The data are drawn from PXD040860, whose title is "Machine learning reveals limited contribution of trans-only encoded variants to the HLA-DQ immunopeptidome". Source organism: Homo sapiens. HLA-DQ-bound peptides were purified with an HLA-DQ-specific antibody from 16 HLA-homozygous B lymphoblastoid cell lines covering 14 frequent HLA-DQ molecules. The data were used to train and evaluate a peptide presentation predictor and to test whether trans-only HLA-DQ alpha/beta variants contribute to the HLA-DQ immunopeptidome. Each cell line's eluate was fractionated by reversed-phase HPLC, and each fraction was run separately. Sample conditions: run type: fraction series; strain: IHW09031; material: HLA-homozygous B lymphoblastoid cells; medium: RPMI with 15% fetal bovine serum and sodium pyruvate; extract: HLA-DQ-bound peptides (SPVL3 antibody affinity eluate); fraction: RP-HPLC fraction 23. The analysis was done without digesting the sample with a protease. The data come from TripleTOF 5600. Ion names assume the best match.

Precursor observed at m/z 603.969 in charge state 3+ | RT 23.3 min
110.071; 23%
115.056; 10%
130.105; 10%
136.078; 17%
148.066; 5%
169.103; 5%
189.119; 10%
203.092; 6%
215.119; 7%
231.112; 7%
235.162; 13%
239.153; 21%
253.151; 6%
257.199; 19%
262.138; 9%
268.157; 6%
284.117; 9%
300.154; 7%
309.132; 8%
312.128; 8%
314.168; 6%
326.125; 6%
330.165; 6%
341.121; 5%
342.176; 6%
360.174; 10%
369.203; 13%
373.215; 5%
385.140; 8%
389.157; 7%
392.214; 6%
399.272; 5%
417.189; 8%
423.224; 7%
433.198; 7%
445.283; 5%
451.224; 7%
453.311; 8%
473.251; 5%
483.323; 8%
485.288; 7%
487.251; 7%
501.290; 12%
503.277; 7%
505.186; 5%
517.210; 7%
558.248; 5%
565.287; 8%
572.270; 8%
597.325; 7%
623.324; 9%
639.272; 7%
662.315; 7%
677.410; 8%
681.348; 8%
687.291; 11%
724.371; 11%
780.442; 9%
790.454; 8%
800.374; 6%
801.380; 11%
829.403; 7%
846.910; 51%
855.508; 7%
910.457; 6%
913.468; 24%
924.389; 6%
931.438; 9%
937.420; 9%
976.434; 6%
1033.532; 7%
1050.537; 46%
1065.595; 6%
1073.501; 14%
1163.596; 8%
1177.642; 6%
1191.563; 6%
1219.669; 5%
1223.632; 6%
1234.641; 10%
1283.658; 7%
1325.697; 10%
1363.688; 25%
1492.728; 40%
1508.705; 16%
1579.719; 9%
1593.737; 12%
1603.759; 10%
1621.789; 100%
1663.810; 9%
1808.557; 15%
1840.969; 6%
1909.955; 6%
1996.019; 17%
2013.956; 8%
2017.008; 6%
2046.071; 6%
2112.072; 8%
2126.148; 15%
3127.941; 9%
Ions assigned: 558.248 (b5); 687.291 (b6 +E); 800.374 (b7 +I); 913.468 (b8 +I); 1050.537 (b9 +H); 1163.596 (b10 +I); 1234.641 (b11 +A); 1363.688 (b12 +E); 1492.728 (b13 +E); 1621.789 (b14 +E); 846.910 (b15^2 +A); 300.154 (y3-18); 1603.759 (b14-18); 110.071 (H immonium)
Suggested sequence: GNEKEEIIHIAEEEAV (almost certain)
Explained intensity: 34%
Backbone bonds with an ion: 11 of 15
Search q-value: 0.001
Organism: Homo sapiens
Precursor neutral mass: 1808.885 Da